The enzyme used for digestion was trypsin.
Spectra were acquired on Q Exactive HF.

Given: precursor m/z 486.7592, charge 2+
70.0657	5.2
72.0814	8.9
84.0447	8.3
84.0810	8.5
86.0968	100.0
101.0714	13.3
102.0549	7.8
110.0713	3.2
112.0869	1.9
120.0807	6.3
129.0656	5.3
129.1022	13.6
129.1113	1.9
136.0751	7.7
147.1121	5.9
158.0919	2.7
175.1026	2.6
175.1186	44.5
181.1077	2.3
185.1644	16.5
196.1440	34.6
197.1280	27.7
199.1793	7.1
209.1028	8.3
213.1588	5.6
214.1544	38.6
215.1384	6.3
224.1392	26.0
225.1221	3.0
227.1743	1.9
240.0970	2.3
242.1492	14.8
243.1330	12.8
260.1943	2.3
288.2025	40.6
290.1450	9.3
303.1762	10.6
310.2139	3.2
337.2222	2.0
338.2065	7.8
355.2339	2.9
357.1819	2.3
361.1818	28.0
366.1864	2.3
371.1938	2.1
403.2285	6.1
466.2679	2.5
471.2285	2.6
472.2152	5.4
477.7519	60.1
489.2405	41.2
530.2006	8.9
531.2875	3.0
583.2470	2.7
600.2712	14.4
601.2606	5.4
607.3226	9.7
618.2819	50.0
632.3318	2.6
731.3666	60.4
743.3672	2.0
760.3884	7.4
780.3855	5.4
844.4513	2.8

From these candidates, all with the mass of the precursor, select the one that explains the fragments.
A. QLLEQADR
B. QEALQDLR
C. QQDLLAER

A
Matched b and y ion counts: 10 for A, 5 for B and 2 for C.

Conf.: confident
Annotated peaks: 84.0447 is immonium E-H2O; 86.0968 is immonium L/I; 101.0714 is a1; 102.0549 is immonium E; 112.0869 is immonium R-NH3; 158.0919 is y1-NH3; 175.1186 is y1; 199.1793 is int. LL-CO; 214.1544 is a2; 215.1384 is int. LE-CO; 224.1392 is b2-H2O; 225.1221 is b2-NH3; 227.1743 is int. LL; 242.1492 is b2; 243.1330 is int. LE; 290.1450 is y2; 337.2222 is b3-H2O; 338.2065 is b3-NH3; 355.2339 is b3; 357.1819 is y6-H2O^2+; 361.1818 is y3; 366.1864 is y6^2+; 371.1938 is int. LEQ; 466.2679 is b4-H2O; 471.2285 is y4-H2O; 472.2152 is y4-NH3; 477.7519 is parent-H2O^2+; 489.2405 is y4; 600.2712 is y5-H2O; 601.2606 is y5-NH3; 618.2819 is y5; 731.3666 is y6; 780.3855 is b7-H2O; 844.4513 is y7